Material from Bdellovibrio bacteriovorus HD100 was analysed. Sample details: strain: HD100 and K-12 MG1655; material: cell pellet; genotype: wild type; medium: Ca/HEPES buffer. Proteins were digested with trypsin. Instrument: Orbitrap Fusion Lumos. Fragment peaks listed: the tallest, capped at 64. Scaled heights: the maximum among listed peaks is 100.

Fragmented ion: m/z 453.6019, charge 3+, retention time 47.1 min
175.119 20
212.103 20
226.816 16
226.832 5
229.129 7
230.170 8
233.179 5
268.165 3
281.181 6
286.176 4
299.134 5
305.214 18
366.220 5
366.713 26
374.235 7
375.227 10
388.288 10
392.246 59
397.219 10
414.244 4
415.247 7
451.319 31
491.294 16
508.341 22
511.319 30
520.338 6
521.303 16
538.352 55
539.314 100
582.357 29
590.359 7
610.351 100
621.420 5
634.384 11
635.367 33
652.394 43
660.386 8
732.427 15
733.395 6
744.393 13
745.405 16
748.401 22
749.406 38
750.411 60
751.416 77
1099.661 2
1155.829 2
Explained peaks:
* 451.32 = y1 +K(tmtpro)
* 538.35 = y2 +S
* 652.39 = y3 +N
* 375.23 = y4(2+) +P
* 392.25 = b1 +(tmtpro)-S
* 539.31 = b2 +F
* 610.35 = b3 +A
* 520.34 = y2-H2O
* 634.38 = y3-H2O
* 635.37 = y3-NH3
* 732.43 = y4-NH3
* 366.22 = y4-H2O(2+)
* 366.71 = y4-NH3(2+)
* 521.30 = b2-H2O
* 511.32 = a2
* 582.36 = a3
* 212.10 = int. PN
* 299.13 = int. PNS
* 305.21 = tag ion
What it could be:
1. (tmtpro)-SFAPNSK(tmtpro): 99%
Mods: a TMTpro tag on the N-terminus and a TMTpro tag on K7 | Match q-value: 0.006 | Protein match: Uncharacterized protein (Bd2726, Q6MJP4) | Protein positions: 723-729 | Order taken from the database: none